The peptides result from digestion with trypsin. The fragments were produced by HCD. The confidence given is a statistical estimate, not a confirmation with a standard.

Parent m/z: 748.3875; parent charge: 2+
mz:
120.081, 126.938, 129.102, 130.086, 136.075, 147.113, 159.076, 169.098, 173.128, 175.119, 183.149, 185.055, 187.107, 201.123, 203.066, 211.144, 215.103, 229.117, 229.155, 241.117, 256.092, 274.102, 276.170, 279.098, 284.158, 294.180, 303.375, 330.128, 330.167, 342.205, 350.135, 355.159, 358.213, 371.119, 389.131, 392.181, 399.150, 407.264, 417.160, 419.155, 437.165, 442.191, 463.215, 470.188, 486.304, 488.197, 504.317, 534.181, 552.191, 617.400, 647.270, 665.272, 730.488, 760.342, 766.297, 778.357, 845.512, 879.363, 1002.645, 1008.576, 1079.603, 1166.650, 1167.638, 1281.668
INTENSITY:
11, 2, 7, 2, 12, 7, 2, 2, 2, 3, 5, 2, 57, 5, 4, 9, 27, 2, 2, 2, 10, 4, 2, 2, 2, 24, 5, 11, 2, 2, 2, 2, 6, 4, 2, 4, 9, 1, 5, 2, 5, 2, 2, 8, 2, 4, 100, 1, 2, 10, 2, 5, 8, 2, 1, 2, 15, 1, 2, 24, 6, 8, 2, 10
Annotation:
F immonium 120.08
y1-18 129.10
y1-17 130.09
Y immonium 136.08
y1 147.11
SA internal 159.08
IP-28 internal 183.15
DS-18 internal 185.06
a2 187.11
DL-28 internal 201.12
DS internal 203.07
IP internal 211.14
b2 215.10
DL internal 229.12
DSA-18 internal 256.09
DSA internal 274.10
y2-18 276.17
YD internal 279.10
y2 294.18
b3 330.13
AYD internal 350.14
PIF internal 358.21
YDL internal 392.18
b4-18 399.15
y3 407.26
b4 417.16
DSAY internal 437.17
AYDL internal 463.22
b5-18 470.19
y4-18 486.30
b5 488.20
y4 504.32
y5 617.40
y6 730.49
y7 845.51
b8 879.36
y8 1008.58
y9 1079.60
y10 1166.65
y11 1281.67
Top hit: DVDSAYDLIPIFK
Estimated confidence: very strong
Modifications: none; Backbone bonds with an ion: 11 of 12; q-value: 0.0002; Observed mass: 1494.760 Da